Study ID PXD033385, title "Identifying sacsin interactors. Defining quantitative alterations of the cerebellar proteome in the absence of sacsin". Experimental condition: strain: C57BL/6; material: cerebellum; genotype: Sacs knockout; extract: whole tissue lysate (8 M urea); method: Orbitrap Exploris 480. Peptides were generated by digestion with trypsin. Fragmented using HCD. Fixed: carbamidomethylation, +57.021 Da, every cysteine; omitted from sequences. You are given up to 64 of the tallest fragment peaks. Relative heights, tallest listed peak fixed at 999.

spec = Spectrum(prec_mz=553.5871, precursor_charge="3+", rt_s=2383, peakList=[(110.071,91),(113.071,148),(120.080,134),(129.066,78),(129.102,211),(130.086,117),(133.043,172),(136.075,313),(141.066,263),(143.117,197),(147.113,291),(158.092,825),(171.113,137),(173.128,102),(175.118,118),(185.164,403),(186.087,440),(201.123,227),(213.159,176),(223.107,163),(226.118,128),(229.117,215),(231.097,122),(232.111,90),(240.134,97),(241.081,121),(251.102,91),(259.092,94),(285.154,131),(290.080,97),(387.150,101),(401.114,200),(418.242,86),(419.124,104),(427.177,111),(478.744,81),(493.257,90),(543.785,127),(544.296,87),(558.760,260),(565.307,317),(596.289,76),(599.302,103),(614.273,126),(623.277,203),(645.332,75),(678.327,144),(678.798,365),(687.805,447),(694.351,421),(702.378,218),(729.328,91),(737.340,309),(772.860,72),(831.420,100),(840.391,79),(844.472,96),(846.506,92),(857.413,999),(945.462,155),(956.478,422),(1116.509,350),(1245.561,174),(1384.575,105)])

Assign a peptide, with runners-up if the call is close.
#1 NAVEECVYEFRDK | 99%

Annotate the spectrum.
y6 = 857.413; a2 = 158.092; y10^2+ = 687.805; b2 = 186.087; y7 = 956.478; y5 = 694.351; y10-18^2+ = 678.798; y8 = 1116.509; y4 = 565.307; immonium Y = 136.075; y11^2+ = 737.340; y1 = 147.113; y8^2+ = 558.760; VE-28 internal = 201.123; VE internal = 229.117; y1-18 = 129.102; y9^2+ = 623.277; EEC-18 internal = 401.114; AV-28 internal = 143.117; y9 = 1245.561; immonium C(cam) = 133.043; AV internal = 171.113; immonium F = 120.080; b3 = 285.154; y9-18^2+ = 614.273; EE-28 internal = 231.097; EE-18 internal = 241.081; y1-17 = 130.086; EEC internal = 419.124; EC internal = 290.080; EE internal = 259.092; y3 = 418.242; y7^2+ = 478.744; y6-17 = 840.391; y12^2+ = 772.860

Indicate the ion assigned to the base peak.
You are looking at y6 at m/z 857.413, which corresponds to the last 6 residues (YEFRDK), charge 1+.

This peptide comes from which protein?
Heat shock protein 105 kDa (Hsph1, Q61699, Mus musculus), residues 637 to 649.